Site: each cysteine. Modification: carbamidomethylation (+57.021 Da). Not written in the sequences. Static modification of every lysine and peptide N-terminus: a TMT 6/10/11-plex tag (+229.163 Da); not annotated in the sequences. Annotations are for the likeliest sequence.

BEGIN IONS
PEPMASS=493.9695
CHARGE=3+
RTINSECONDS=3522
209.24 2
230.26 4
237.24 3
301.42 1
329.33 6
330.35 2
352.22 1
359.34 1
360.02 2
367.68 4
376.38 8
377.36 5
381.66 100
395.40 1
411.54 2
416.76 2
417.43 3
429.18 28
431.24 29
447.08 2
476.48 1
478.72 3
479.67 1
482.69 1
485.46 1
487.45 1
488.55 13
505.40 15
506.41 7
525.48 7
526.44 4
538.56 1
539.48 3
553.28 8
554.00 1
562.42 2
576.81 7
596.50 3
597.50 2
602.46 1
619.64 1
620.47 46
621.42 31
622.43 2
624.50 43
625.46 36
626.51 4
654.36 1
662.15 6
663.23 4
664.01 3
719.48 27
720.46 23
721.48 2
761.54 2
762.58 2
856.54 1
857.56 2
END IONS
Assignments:
- 376.38: y1 +K
- 505.40: y2 +E
- 620.47: y3 +D
- 719.48: y4 +V
- 429.18: y5²⁺ +H
- 329.33: b1 +V
- 525.48: b3 +PV
- 624.50: b4 +V
- 381.66: b5²⁺ +H
- 431.24: b6²⁺ +V
- 488.55: b7²⁺ +D
Proposed peptide: VPVVHVDEK (prob. 99%)
Error: +0.3 ppm
Share of listed intensity explained: 61%
Source protein: Nuclear pore membrane glycoprotein 210 (NUP210, Q8TEM1)
Species: Homo sapiens
Order taken from the database: P2-V3

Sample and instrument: Organism: Homo sapiens. Sample conditions: run type: fraction series; strain: Jurkat; material: cells; health: T-cell acute lymphoblastic leukemia cell line; time: 4 hours; tmt channels: vehicle (DMSO) x3, ALV1 1 µM, ALV2 1 µM; fraction: 24. Peptides were generated by digestion with trypsin. Fragmentation was carried out by CID, with Orbitrap Fusion Lumos as the instrument. Fragments were measured at unit resolution, so match them within 0.5 m/z.